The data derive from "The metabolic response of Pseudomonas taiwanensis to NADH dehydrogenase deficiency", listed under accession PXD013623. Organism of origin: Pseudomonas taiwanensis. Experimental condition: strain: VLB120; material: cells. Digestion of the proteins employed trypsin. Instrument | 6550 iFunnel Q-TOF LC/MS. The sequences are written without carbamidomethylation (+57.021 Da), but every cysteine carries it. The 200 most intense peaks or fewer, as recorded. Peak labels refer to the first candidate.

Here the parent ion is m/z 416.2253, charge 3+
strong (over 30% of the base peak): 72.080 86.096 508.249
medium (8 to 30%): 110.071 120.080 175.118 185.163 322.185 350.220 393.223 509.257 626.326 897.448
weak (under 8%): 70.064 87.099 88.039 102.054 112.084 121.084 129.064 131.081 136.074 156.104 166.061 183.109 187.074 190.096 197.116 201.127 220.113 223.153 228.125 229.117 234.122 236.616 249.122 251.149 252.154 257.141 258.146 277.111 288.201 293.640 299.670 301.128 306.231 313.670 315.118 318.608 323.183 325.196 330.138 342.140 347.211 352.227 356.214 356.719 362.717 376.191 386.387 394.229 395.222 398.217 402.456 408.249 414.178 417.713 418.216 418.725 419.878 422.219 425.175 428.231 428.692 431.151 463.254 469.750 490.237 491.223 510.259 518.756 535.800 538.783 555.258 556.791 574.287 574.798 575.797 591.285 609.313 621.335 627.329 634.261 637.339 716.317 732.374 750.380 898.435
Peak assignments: y1 +R 175.118, y2 +F 322.185, y3 +A 393.223, y3 2+ 197.116, y4 +D 508.249, y5 +I 621.335, y6 +E 750.380, y7 +F 897.448, y9 2+ +LH 574.287, b3 +VLH 350.220, b5 +FE 626.326, b5 2+ 313.670, y3-NH3 376.191, y4-H2O 490.237, y4-NH3 491.223, y6-H2O 732.374, b7-H2O 2+ 418.725, a2 185.163, int(ID) 229.117, int(LH) 251.149, int(LHF) 398.217, int(HFE) 414.178, immonium V 72.080, immonium L/I 86.096, immonium D 88.039, immonium E 102.054, immonium H 110.071, immonium F 120.080, immonium L/I isotope 87.099, y3 isotope 394.229, y4 isotope 509.257, y4 2nd isotope 510.259, b5 isotope 627.329
Top hit: VLHFEIDAFR (confidence 0.90)
PTMs: none
Elemental formula: C59H87N15O15
Theoretical neutral mass: 1245.6506 Da
Precursor mass error: +2.8 ppm
Explained intensity: 62%
Bonds covered: 8 of 9
Protein's organism: Pseudomonas taiwanensis
Measured neutral mass: 1245.654 Da
Order not shown by the fragments: L2-H3